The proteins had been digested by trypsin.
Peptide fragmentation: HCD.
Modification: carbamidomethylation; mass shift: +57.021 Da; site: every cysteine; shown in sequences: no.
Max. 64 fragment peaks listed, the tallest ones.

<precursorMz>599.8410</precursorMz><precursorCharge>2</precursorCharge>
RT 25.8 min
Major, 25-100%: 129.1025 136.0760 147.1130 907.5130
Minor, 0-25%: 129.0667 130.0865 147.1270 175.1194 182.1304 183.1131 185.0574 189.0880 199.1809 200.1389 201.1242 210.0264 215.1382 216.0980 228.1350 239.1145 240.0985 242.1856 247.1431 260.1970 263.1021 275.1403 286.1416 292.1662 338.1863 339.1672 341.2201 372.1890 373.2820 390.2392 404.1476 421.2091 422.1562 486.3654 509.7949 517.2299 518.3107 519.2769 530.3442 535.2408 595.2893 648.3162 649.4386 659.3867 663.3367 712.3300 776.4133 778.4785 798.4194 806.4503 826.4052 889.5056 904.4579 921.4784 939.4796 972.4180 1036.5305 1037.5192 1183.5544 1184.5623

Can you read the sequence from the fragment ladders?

With m/z 599.8410 and charge 2+, the precursor has a neutral mass of 1197.667 Da.

Beginning at water plus a proton (19.018), read the y ions from the C-terminus:
y1 147.1130: +128.0952 = K
y2 260.1970: +113.0840 = L/I
y3 373.2820: +113.0850 = L/I
y4 486.3654: +113.0834 = L/I
y5 649.4386: +163.0732 = Y
y6 778.4785: +129.0399 = E
y7 907.5130: +129.0345 = E
Remainder from the last y ion to MH+: 291.16 = a gap (could be K + Y, in either order)

b-ion ladder, read starting at the N-terminus, from a single proton (1.007):
b2 292.1662: +291.1589 = a gap (could be K + Y, in either order)
b3 421.2091: +129.0429 = E
b? 826.4052: +405.1961 = an open gap
b? 939.4796: +113.0744 = L/I
Going from the last b ion to the whole peptide (MH+ minus water): 241.18 = a gap (could be K + L/I, in either order)

Together the steps give [gap 291.1589]EEYLLLK, with each open stretch written as its mass. L is written for L/I.

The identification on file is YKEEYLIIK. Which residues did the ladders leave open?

YK accounts for the 291.1589 gap (calc. 291.158).
Whole peptide: calculated 1197.665 Da, measured 1197.667.

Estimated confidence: 99%
Labelled peaks: 129.10 -> y_1-H2O; 136.08 -> imm(Y); 147.11 -> y_1; 907.51 -> y_7; 260.20 -> y_2; 130.09 -> y_1-NH3; 518.31 -> y_8++; 535.24 -> internal EEYL; 422.16 -> internal EEY; 292.17 -> b_2; 373.28 -> y_3; 778.48 -> y_6; 939.48 -> b_7; 826.41 -> b_6; 921.48 -> b_7-H2O; 275.14 -> b_2-NH3; 889.51 -> y_7-H2O; 509.79 -> y_8-NH3++; 421.21 -> b_3; 242.19 -> y_2-H2O; 486.37 -> y_4; 404.15 -> internal EEY-H2O; 649.44 -> y_5; 390.24 -> internal YLI